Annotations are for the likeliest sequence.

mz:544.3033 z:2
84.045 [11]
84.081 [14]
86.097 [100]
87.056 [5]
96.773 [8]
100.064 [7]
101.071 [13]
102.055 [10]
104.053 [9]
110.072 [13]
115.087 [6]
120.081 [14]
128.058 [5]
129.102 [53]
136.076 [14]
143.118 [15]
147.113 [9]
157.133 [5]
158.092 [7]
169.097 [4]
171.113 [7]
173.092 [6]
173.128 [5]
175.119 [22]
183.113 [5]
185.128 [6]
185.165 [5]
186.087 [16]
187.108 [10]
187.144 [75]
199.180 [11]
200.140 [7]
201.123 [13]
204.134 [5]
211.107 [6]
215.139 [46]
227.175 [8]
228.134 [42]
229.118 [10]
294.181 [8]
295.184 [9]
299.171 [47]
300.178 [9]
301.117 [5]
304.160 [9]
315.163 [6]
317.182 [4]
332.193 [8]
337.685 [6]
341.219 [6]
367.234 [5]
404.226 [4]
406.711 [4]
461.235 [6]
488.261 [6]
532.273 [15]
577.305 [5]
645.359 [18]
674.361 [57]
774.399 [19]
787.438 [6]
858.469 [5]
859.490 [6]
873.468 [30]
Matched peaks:
147.113  y1+
204.134  y2+
332.193  y3+
461.235  y4+
532.273  y5+
645.359  y6+
774.399  y7+
873.468  y8+
215.139  b2+
129.102  y1-H2O+
187.108  y2-NH3+
315.163  y3-NH3+
187.144  a2+
84.045  Imm-E-H2O
84.081  Imm-K-NH3
86.097  Imm-L/I
101.071  Imm-Q
102.055  Imm-E
Suggested sequence: TLVELAEQGK
Probability: 99%
Mods: none
Chemical formula: C47H82N12O17
Calculated mass: 1086.5921 Da
Backbone bonds with an ion: 8 of 9
Measured neutral mass: 1086.592 Da
Stretches of unproven order: T1-L2

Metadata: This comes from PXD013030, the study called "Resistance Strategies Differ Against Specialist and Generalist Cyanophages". Conditions of this sample: organism: Synechococcus; treatment: cyanophage infection. The protein sample was treated with trypsin for digestion. For these measurements the instrument was Q Exactive and fragmentation was done by HCD.